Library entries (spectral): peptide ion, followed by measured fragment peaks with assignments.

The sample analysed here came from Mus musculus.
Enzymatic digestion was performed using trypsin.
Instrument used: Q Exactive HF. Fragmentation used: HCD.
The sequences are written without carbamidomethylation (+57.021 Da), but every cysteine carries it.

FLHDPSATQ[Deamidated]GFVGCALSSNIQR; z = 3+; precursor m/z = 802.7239
110.072 , 24 <immonium H>
120.081 , 100 <immonium F>
129.103 , 22
130.087 , 7
133.043 , 12 <immonium C(cam)>
136.076 , 13
147.113 , 10
157.134 , 5
158.093 , 7 <y1-NH3>
171.113 , 8
175.119 , 35 <y1>
177.102 , 8 <int(GF-CO)>
185.092 , 6 <int(PS)>
198.088 , 12
201.124 , 6 <int(LS)>
202.083 , 6 <int(SN)>
204.080 , 6 <int(CA-CO)>
205.098 , 7 <int(GF)>
213.087 , 9 <int(DP)>
218.060 , 10 <int(GC)>
226.119 , 8
229.119 , 6
231.098 , 10 <int(TQ[Deamidated])>
232.076 , 6 <int(CA)>
242.150 , 15 <int(IQ)>
244.093 , 6
244.166 , 23
253.093 , 26 <int(HD)>
256.130 , 5 <int(PSA)>
286.151 , 13 <y2-NH3>
288.120 , 9 <int(TQ[Deamidated]G)>
289.097 , 14 <int(GCA)>
303.178 , 15 <y2>
339.167 , 6
351.178 , 9
398.220 , 12 <b3>
513.248 , 23 <b4>
528.747 , 5
530.306 , 12 <y4>
588.283 , 6
589.227 , 14
589.284 , 8
617.338 , 38 <y5>
704.370 , 84 <y6>
768.370 , 8 <b7>
817.454 , 54 <y7>
832.386 , 9
869.417 , 6 <b8>
870.422 , 8
874.408 , 12
888.492 , 38 <y8>
946.449 , 6
949.520 , 9
950.522 , 12
1048.526 , 16 <y9>
1055.482 , 28 <b10>
1056.484 , 31 <b10 iso1>
1105.544 , 64 <y10>
1106.546 , 74 <y10 iso1>
1122.569 , 6
1175.556 , 6
1202.548 , 17 <b11>
1203.552 , 29
1205.625 , 11
Match confidence: 98%

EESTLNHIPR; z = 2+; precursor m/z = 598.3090
110.072 , 17 <immonium H>
115.087 , 5
120.081 , 22
125.071 , 7
129.066 , 6
129.103 , 100
130.087 , 21
133.043 , 7
136.076 , 7
141.102 , 7
143.082 , 6
147.113 , 14
153.066 , 6
161.092 , 6
167.082 , 11
171.077 , 9
175.119 , 33 <y1>
185.092 , 12
187.144 , 13
194.093 , 5
195.077 , 15
197.129 , 6
212.103 , 10
213.087 , 16
231.098 , 22 <a2>
240.135 , 13
241.082 , 16 <b2-H2O>
245.077 , 6
252.109 , 8 <int(NH)>
255.145 , 9 <y2-NH3>
259.092 , 12 <b2>
272.172 , 82 <y2>
275.208 , 9
276.065 , 8
283.176 , 9
284.161 , 10
310.104 , 6
311.171 , 6
328.114 , 7 <b3-H2O>
339.166 , 6
365.194 , 14 <int(LNH)>
385.256 , 21 <y3>
386.240 , 6
393.141 , 15
404.250 , 5
405.108 , 11
411.151 , 16
429.162 , 5 <b4-H2O>
499.299 , 5
519.278 , 5
522.315 , 31 <y4>
572.305 , 7
590.315 , 10
612.383 , 10
619.331 , 7 <y5-NH3>
636.358 , 42 <y5>
749.444 , 25 <y6>
793.349 , 6 <b7-H2O>
811.357 , 5 <b7>
814.443 , 7
850.489 , 12 <y7>
885.482 , 7
937.523 , 35 <y8>
982.533 , 6
Match confidence: 99%